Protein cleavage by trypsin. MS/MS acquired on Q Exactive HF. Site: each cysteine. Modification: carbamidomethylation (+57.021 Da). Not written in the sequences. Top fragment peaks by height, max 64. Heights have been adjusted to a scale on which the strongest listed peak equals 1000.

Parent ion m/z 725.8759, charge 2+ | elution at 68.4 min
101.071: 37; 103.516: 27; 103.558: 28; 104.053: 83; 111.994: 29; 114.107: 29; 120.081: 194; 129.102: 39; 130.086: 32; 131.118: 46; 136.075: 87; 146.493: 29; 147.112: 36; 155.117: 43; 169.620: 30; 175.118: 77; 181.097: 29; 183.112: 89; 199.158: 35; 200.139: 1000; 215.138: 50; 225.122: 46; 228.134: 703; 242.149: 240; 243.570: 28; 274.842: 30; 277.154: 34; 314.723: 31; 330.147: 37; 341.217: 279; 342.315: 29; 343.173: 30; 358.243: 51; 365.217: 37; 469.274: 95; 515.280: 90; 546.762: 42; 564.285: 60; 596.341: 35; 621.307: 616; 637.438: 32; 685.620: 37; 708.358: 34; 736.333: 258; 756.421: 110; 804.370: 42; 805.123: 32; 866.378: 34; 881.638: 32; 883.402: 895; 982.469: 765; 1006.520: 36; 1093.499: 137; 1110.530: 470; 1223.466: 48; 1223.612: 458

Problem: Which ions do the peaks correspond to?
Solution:
m/z 101.071: Q immonium
m/z 120.081: F immonium
m/z 175.118: y1
m/z 200.139: a2
m/z 228.134: b2
m/z 242.149: int LQ
m/z 341.217: b3
m/z 343.173: y3-NH3
m/z 469.274: b4
m/z 546.762: y10-H2O++
m/z 564.285: y5
m/z 621.307: y6
m/z 736.333: y7
m/z 866.378: y8-NH3
m/z 883.402: y8
m/z 982.469: y9
m/z 1093.499: y10-NH3
m/z 1110.530: y10
m/z 1223.612: y11

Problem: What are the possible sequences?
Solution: NILQVFDGGFNAR
Probability correct: 99%